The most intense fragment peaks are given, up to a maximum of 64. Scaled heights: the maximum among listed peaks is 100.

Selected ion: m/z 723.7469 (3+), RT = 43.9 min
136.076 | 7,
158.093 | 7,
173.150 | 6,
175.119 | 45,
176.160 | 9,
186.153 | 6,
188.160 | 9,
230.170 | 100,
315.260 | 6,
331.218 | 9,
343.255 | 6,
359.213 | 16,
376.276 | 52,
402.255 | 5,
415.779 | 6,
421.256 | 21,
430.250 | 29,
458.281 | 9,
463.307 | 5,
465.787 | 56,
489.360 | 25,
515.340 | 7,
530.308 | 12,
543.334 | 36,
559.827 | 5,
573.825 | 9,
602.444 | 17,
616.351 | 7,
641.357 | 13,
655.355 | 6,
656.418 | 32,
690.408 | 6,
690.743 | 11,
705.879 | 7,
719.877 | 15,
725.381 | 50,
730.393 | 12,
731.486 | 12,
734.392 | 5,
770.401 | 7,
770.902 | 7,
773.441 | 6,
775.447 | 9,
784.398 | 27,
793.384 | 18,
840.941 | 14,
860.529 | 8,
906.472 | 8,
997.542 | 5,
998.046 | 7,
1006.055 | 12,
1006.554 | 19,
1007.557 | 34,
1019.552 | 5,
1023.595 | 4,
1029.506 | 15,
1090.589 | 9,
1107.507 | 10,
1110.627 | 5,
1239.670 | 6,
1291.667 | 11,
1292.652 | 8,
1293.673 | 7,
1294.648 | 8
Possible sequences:
1) [TMT6plex]-K[Succinyl]K[TMT6plex]DESYEELLK[TMT6plex]: 90%
PTMs: a TMT 6/10/11-plex tag on the N-terminus, succinylation on K1, a TMT 6/10/11-plex tag on K2 and a TMT 6/10/11-plex tag on K11 | Monoisotopic mass: 2168.2185 Da | Precursor mass error: +0.2 ppm | Share of listed intensity explained: 40% | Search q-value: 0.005 | Source protein: Titin (Ttn, A2ASS6) | Location: 2028-2038 | Species: Mus musculus | Precursor neutral mass: 2168.219 Da | Stretches of unproven order: K2-D3
Peak identities:
136.076 | 7 <imm Y>,
158.093 | 7 <unassigned>,
173.150 | 6 <unassigned>,
175.119 | 45 <unassigned>,
176.160 | 9 <unassigned>,
186.153 | 6 <unassigned>,
188.160 | 9 <unassigned>,
230.170 | 100 <tag ion>,
315.260 | 6 <unassigned>,
331.218 | 9 <unassigned>,
343.255 | 6 <unassigned>,
359.213 | 16 <unassigned>,
376.276 | 52 <y1>,
402.255 | 5 <unassigned>,
415.779 | 6 <unassigned>,
421.256 | 21 <unassigned>,
430.250 | 29 <unassigned>,
458.281 | 9 <b1>,
463.307 | 5 <unassigned>,
465.787 | 56 <b3^2>,
489.360 | 25 <y2>,
515.340 | 7 <unassigned>,
530.308 | 12 <b4^2>,
543.334 | 36 <unassigned>,
559.827 | 5 <unassigned>,
573.825 | 9 <b5^2>,
602.444 | 17 <y3>,
616.351 | 7 <unassigned>,
641.357 | 13 <unassigned>,
655.355 | 6 <b6^2>,
656.418 | 32 <unassigned>,
690.408 | 6 <unassigned>,
690.743 | 11 <unassigned>,
705.879 | 7 <unassigned>,
719.877 | 15 <b7^2>,
725.381 | 50 <unassigned>,
730.393 | 12 <unassigned>,
731.486 | 12 <y4>,
734.392 | 5 <unassigned>,
770.401 | 7 <unassigned>,
770.902 | 7 <unassigned>,
773.441 | 6 <unassigned>,
775.447 | 9 <unassigned>,
784.398 | 27 <b8^2>,
793.384 | 18 <unassigned>,
840.941 | 14 <b9^2>,
860.529 | 8 <y5>,
906.472 | 8 <unassigned>,
997.542 | 5 <unassigned>,
998.046 | 7 <unassigned>,
1006.055 | 12 <unassigned>,
1006.554 | 19 <unassigned>,
1007.557 | 34 <unassigned>,
1019.552 | 5 <unassigned>,
1023.595 | 4 <y6>,
1029.506 | 15 <unassigned>,
1090.589 | 9 <unassigned>,
1107.507 | 10 <unassigned>,
1110.627 | 5 <y7>,
1239.670 | 6 <y8>,
1291.667 | 11 <unassigned>,
1292.652 | 8 <unassigned>,
1293.673 | 7 <unassigned>,
1294.648 | 8 <unassigned>

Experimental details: Sample: Mus musculus. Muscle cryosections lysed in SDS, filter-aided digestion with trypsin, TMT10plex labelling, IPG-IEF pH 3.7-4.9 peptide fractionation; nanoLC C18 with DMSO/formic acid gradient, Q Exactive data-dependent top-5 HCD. Proteolysis: trypsin. Instrument used: Q Exactive. Fragmentation used: HCD.